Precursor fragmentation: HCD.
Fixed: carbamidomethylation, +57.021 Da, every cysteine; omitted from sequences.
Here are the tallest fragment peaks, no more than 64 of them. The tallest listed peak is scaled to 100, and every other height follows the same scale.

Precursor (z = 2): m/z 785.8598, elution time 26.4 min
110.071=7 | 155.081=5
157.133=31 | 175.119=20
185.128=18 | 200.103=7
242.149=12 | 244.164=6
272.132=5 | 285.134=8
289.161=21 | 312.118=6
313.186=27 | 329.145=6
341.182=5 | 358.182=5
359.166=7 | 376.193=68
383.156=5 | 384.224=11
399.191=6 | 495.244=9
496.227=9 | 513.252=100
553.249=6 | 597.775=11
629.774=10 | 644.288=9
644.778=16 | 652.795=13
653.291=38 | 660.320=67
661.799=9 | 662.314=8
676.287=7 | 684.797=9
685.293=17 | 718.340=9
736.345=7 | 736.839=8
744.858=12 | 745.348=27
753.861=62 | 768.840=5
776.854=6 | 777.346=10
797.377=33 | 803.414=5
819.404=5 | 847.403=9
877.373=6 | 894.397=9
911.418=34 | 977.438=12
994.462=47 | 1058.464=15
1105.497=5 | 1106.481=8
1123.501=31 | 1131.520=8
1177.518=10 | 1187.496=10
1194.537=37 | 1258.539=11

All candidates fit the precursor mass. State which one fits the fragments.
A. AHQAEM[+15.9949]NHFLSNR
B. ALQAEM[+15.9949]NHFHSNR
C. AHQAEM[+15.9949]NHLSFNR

Option B: ALQAEM[+15.9949]NHFHSNR. The number of matched b and y ions is 3 for A, 14 for B and 2 for C.

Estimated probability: 0.99
Ions assigned:
- y1, 175.119
- y2, 289.161
- y3, 376.193
- y4, 513.252
- y5, 660.320
- y6, 797.377
- y6^2, 399.191
- y9, 1187.496
- y10, 1258.539
- y10^2, 629.774
- b2, 185.128
- b3, 313.186
- b4, 384.224
- b9, 1058.464
- y2-NH3, 272.132
- y3-H2O, 358.182
- y3-NH3, 359.166
- y4-H2O, 495.244
- y4-NH3, 496.227
- y7-NH3, 894.397
- y8-CH4SO, 994.462
- y9-CH4SO, 1123.501
- y10-CH4SO, 1194.537
- y10-CH4SO^2, 597.775
- y11-H2O^2, 684.797
- y11-NH3^2, 685.293
- b8-CH4SO, 847.403
- b10-H2O, 1177.518
- a2, 157.133
- precursor-CH4SO^2, 753.861
- precursor-H2O^2, 776.854
- precursor-NH3^2, 777.346
- int(QA), 200.103
- int(LQ), 242.149
- int(HF), 285.134
- int(QAE), 329.145
- immonium H, 110.071